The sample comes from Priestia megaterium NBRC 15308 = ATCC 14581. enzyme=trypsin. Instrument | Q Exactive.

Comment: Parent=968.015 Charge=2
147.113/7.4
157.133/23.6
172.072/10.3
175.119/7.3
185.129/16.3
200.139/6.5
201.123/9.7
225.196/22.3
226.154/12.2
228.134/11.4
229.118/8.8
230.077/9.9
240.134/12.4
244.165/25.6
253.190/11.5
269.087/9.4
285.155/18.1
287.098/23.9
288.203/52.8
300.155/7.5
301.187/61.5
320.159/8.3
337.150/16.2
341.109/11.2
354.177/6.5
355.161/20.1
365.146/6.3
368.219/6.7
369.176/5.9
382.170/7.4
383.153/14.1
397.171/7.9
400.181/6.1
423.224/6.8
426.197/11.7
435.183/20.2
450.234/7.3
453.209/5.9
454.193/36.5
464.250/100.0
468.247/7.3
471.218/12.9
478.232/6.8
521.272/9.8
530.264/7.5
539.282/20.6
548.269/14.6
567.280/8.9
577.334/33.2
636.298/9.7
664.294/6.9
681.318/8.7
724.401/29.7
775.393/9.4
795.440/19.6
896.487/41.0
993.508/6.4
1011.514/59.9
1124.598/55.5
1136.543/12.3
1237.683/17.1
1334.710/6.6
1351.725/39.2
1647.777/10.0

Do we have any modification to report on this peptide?
Nope.

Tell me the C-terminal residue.
K, that is, lysine.

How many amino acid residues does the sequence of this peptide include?
It contains 18 residues.

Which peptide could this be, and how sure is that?
ALDNGINLLDTAFIYGPK - 99%

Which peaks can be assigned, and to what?
147.113 y(1), 157.133 a(2), 172.072 internal-NG, 185.129 b(2), 200.139 internal-IN-CO, 201.123 internal-LD-CO, 226.154 y(2)-H2O, 228.134 internal-IN, 229.118 internal-LD, 230.077 internal-DN, 244.165 y(2), 285.155 internal-NGI, 287.098 internal-DNG, 300.155 b(3), 301.187 y(3), 320.159 internal-TAF, 397.171 b(4)-NH3, 400.181 internal-LDNG, 453.209 b(5)-H2O, 454.193 b(5)-NH3, 464.250 y(4), 471.218 b(5), 567.280 b(6)-NH3, 577.334 y(5), 681.318 b(7)-NH3, 724.401 y(6), 795.440 y(7), 896.487 y(8), 993.508 y(9)-H2O, 1011.514 y(9), 1124.598 y(10), 1237.683 y(11), 1351.725 y(12)

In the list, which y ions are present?
y1, y2, y3, y4, y5, y6, y7, y8, y9, y10, y11 and y12.

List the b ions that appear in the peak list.
b2, b3 and b5.

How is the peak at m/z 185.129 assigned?
m/z 185.129 corresponds to b(2), i.e. the first 2 residues (AL), charge 1+.